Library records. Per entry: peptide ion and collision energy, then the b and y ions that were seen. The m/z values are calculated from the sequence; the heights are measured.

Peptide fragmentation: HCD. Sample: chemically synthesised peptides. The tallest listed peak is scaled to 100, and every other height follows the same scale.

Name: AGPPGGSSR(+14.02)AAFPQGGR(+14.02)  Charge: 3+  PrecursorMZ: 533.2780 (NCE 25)
226.1186 4 b3
264.6481 2 y5++
528.2889 4 y5
609.8206 4 y12++
638.3312 14 y13++
686.8577 100 y14++
735.3840 7 y15++

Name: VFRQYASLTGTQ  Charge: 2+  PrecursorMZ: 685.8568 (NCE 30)
147.0764 100 y1
248.1241 31 y2
305.1456 17 y3
406.1932 16 y4
519.2773 7 y5
531.3038 8 b4
562.2984 9 b10++
677.3464 22 y7
694.3671 16 b5
765.4042 28 b6
852.4363 36 b7
965.5203 53 b8
1066.5680 46 b9
1123.5895 30 b10
1224.6372 32 b11

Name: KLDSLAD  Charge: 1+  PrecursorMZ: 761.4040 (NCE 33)
205.0819 13 y2
242.1863 24 b2
357.2133 100 b3
444.2453 33 b4
557.3293 78 b5
628.3665 73 b6
633.3090 10 y6

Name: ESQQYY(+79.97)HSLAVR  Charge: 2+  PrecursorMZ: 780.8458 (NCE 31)
175.1190 54 y1
274.1874 21 y2
341.7034 2 y6++
345.1405 9 b3
345.2245 47 y3
458.3085 27 y4
463.2182 9 y7++
473.1991 9 b4
544.7499 21 y8++
545.3406 68 y5
608.7792 15 y9++
636.2624 2 b5
672.8085 6 y10++
682.3995 87 y6
716.3245 36 y11++
879.2921 2 b6
925.4291 89 y7
1016.3510 3 b7
1088.4924 100 y8
1103.3829 2 b8
1287.5042 5 b10
1386.5726 3 b11

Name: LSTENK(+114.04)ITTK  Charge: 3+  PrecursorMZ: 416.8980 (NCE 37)
147.1128 70 y1
175.1077 5 y3++
201.1234 19 b2
248.1605 70 y2
349.2082 100 y3
352.7187 4 y5++
462.2922 53 y4
704.4301 18 y5
818.4730 25 y6
947.5156 12 y7

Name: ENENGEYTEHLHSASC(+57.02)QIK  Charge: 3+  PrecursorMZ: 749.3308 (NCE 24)
147.1128 4 y1
244.0928 29 b2
373.1354 8 b3
465.7267 6 y8++
487.1783 4 b4
522.2687 6 y9++
590.7982 8 y10++
655.3195 12 y11++
705.8433 35 y12++
706.3552 17 y6
787.3750 71 y13++
793.3873 15 y7
851.8963 27 y14++
880.4070 100 y15++
930.4462 8 y8
937.4285 83 y16++
1001.9498 60 y17++

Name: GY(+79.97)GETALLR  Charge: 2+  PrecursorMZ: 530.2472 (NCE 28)
175.1190 20 y1
288.2030 18 y2
301.0584 57 b2
358.0799 19 b3
401.2871 22 y3
472.3242 27 y4
487.1225 9 b4
573.3719 55 y5
588.1701 3 b5
659.2073 3 b6
702.4145 16 y6
759.4359 100 y7
772.2913 3 b7
885.3754 1 b8

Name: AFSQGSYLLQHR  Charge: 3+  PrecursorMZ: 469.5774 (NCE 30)
175.1190 31 y1
219.1128 35 b2
277.1639 6 y4++
306.1448 3 b3
312.1779 37 y2
333.7059 7 y5++
415.2376 9 y6++
440.2365 58 y3
458.7536 7 y7++
487.2643 49 y8++
551.2936 15 y9++
553.3205 82 y4
594.8096 75 y10++
666.4045 56 y5
668.3439 7 y11++
829.4679 35 y6
916.4999 22 y7
973.5214 100 y8

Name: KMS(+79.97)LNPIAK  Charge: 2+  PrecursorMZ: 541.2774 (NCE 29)
147.1128 69 y1
218.1499 100 y2
260.1427 34 b2
327.6377 4 b5++
376.1641 8 b6++
428.2867 51 y4
477.2299 7 y8++
542.3297 19 y5
654.2681 99 b5
655.4138 34 y6
751.3209 8 b6
822.4121 32 y7
864.4049 31 b7
935.4420 19 b8
953.4526 19 y8

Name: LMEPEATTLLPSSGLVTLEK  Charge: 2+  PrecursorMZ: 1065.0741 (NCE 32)
147.1128 2 y1
245.1318 14 b2
276.1554 4 y2
374.1744 8 b3
389.2395 4 y3
490.2871 17 y4
589.3555 7 y5
600.2698 3 b5
671.3069 7 b6
759.4611 4 y7
772.3546 3 b7
846.4931 4 y8
873.4022 4 b8
878.4905 6 y17++
933.5251 4 y9
986.4863 6 b9
1030.5779 100 y10
1099.5704 3 b10
1143.6620 32 y11
1256.7460 11 y12
1357.7937 10 y13
1458.8414 7 y14
1529.8785 3 y15
1755.9739 1 y17

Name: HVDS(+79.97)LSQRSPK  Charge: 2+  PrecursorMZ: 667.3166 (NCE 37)
147.1128 12 y1
237.1346 100 b2
244.1656 17 y2
331.1976 9 y3
352.1616 21 b3
702.3893 20 y6
815.4734 21 y7

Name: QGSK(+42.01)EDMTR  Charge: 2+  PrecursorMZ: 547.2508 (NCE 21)
175.1190 24 y1
186.0873 10 b2
273.1194 14 b3
276.1666 40 y2
407.2071 32 y3
411.1947 22 y6++
454.7108 33 y7++
483.2215 3 y8++
522.2341 100 y4
572.2675 3 b5
651.2767 100 y5
687.2944 5 b6
821.3822 9 y6
908.4142 13 y7
965.4357 10 y8

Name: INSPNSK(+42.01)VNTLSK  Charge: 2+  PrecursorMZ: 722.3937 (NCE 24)
147.1128 3 y1
228.1343 29 b2
234.1448 13 y2
315.1663 23 b3
347.2289 6 y3
448.2766 4 y4
516.7878 3 y9++
562.3195 16 y5
565.3142 100 y10++
608.8303 99 y11++
661.3879 14 y6
665.8517 19 y12++
783.3995 4 b7
831.4935 8 y7
882.4680 4 b8
918.5255 8 y8
1032.5684 6 y9
1097.5586 2 b10
1129.6212 47 y10
1210.6426 4 b11
1216.6532 32 y11
1330.6962 2 y12

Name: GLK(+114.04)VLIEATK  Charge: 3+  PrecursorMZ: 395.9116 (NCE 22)
147.1128 9 y1
171.1128 8 b2
207.1290 5 b3++
224.6237 1 y4++
248.1605 11 y2
256.6632 2 b4++
281.1658 15 y5++
313.2052 7 b5++
319.1976 25 y3
337.7078 6 y6++
387.2420 1 y7++
413.2507 34 b3
448.2402 84 y4
508.3109 23 y8++
512.3191 39 b4
561.3243 100 y5
564.8530 2 y9++
625.4032 55 b5
674.4083 35 y6
738.4872 5 b6
773.4767 7 y7